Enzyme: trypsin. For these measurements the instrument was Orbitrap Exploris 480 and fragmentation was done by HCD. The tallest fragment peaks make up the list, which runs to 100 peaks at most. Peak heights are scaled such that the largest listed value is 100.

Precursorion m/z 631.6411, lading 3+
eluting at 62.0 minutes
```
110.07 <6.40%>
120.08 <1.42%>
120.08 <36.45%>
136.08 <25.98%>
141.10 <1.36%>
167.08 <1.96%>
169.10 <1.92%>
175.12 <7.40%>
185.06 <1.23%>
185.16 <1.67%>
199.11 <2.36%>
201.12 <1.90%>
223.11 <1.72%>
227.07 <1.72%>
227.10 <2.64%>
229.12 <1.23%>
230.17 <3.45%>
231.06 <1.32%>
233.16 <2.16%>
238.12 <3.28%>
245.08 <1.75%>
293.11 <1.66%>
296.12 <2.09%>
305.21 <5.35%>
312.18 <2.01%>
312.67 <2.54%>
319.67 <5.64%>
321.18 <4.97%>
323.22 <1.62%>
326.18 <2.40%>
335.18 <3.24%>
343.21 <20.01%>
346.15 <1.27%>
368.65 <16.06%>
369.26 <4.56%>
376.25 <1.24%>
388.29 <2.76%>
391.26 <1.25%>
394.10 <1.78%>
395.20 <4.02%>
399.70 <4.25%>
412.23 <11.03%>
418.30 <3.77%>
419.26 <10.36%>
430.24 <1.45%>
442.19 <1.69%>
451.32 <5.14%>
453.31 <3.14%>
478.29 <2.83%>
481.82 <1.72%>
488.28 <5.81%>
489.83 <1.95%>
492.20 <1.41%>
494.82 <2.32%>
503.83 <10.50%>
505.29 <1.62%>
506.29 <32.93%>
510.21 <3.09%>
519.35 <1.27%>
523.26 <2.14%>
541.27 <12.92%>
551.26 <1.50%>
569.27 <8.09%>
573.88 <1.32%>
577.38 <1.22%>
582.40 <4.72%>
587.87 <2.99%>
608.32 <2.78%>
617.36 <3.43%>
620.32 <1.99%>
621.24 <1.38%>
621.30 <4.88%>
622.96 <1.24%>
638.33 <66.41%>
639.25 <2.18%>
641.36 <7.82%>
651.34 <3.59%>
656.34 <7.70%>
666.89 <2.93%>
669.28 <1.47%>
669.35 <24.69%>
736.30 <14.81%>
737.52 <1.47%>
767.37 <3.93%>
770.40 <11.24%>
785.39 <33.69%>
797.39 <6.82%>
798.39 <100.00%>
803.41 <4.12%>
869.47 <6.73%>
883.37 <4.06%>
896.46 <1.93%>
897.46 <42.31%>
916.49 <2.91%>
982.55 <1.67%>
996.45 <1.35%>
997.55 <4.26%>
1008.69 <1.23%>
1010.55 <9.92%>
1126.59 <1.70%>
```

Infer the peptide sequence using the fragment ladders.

Precursor record: m/z 631.6411 | charge 3+ | neutral mass 1891.901 Da.

y series, read from the C-terminus, starting from water plus a proton (19.018):
y1 175.12: +156.10 = R
y3 343.21: +168.09 = maybe A + P; order not shown
y4 510.21: +167.00 = S(+79.97)
y5 639.25: +129.04 = E
y6 736.30: +97.05 = P
y7 883.37: +147.07 = F
y8 996.45: +113.08 = L/I
Last y ion to whole peptide (MH+): 896.46 = residues not identified by this step

In the b series, reading runs from the N-terminus and begins at a proton (1.007):
b1 419.26: +418.25 = N with the terminal +304.21
b2 506.29: +87.03 = S
b3 669.35: +163.06 = Y
b4 798.39: +129.04 = E
b5 897.46: +99.07 = V
b6 1010.55: +113.09 = L/I

Sequence with mass gaps: (tmtpro)-NSYEVLFPES(ph)[168.09]R. Any L could be I.

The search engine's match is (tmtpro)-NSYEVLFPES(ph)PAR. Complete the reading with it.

Gap 168.09 -> PA (168.090)
Whole peptide: calculated 1891.904 Da, measured 1891.901.

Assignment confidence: very strong, 99%
What each peak is:
* 175.12 = y1
* 343.21 = y3
* 510.21 = y4
* 639.25 = y5
* 736.30 = y6
* 368.65 = y6++
* 883.37 = y7
* 442.19 = y7++
* 996.45 = y8
* 419.26 = b1
* 506.29 = b2
* 669.35 = b3
* 798.39 = b4
* 897.46 = b5
* 1010.55 = b6
* 326.18 = y3-NH3
* 412.23 = y4-H3PO4
* 492.20 = y4-H2O
* 541.27 = y5-H3PO4
* 621.24 = y5-H2O
* 638.33 = y6-H3PO4
* 319.67 = y6-H3PO4++
* 785.39 = y7-H3PO4
* 997.55 = y9-H3PO4
* 1126.59 = y10-H3PO4
* 488.28 = b2-H2O
* 651.34 = b3-H2O
* 391.26 = a1
* 478.29 = a2
* 641.36 = a3
* 770.40 = a4
* 869.47 = a5
* 982.55 = a6
* 141.10 = int PA-CO
* 169.10 = int PA
* 199.11 = int PE-CO
* 201.12 = int EV-CO
* 227.10 = int PE
* 229.12 = int EV
* 293.11 = int YE
* 394.10 = int PES(ph)
* 120.08 = immonium F
* 136.08 = immonium Y
* 305.21 = tag ion